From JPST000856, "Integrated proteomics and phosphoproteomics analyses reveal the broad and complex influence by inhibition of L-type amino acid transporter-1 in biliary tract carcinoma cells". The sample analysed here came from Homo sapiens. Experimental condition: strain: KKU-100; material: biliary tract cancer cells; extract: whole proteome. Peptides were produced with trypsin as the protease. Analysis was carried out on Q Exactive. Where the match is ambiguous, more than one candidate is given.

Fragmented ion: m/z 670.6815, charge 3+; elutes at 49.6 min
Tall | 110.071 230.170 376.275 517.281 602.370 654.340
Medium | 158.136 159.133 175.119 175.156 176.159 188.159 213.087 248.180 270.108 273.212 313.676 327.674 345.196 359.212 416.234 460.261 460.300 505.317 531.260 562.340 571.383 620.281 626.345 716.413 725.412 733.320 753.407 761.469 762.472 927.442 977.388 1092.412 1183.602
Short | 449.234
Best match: [+229.1629]-ETGHVSGPDGQNPEK[+229.1629]
Match probability: 0.99
Error: +0.3 ppm
Intensity explained: 64%
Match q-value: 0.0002
Species: Homo sapiens
Measured neutral mass: 2009.023 Da
Order not shown by the fragments: S6-G7, P8-Q11
Peak assignments: 110.071 -> immonium H, 213.087 -> internal PD, 230.170 -> cleaved tag, 270.108 -> internal GPD, 327.674 -> b4^2+, 359.212 -> b1, 376.275 -> y1, 449.234 -> b7^2+, 460.261 -> b2, 505.317 -> y2, 517.281 -> b3, 602.370 -> y3, 626.345 -> a4, 654.340 -> b4, 716.413 -> y4, 725.412 -> a5, 753.407 -> b5